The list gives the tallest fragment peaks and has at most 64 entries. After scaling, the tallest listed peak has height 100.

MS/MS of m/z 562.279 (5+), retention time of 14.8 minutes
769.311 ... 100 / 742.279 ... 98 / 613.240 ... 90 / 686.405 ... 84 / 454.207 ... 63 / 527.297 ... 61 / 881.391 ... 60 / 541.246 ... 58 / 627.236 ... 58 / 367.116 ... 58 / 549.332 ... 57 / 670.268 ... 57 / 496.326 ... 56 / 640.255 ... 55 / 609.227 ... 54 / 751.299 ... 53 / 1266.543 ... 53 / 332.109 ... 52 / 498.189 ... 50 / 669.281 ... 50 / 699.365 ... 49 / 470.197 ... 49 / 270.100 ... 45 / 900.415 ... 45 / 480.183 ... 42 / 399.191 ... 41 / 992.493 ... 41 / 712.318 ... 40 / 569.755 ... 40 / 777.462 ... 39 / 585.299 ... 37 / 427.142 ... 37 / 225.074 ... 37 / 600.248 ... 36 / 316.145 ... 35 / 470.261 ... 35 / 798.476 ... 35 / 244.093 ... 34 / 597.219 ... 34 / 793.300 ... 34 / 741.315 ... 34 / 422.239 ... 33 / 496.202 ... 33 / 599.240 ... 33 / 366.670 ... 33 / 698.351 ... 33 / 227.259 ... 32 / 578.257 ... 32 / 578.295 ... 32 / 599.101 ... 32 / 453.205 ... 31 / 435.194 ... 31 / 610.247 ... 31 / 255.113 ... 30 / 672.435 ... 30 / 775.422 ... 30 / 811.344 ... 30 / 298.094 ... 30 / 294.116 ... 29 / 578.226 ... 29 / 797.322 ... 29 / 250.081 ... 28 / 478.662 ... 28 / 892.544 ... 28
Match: C(cam)HSLDESKKFLSSLEDSSAHAAFLK (60%)
Precursor neutral mass: 2806.359 Da
Assigned peaks: a2+ at 270.100, b2+ at 298.094, b3-H2O+ at 367.116, b8-H2O++ at 470.197, y5+ at 549.332, b5+ at 613.240, y6+ at 686.405, b6+ at 742.279

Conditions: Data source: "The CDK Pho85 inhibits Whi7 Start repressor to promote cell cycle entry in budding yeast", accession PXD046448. This one is from Saccharomyces cerevisiae. Conditions of this sample: genotype: wild type; method: TiO2 phospho enrichment, timsTOF Flex ddaPASEF. Proteins were cut into peptides with trypsin.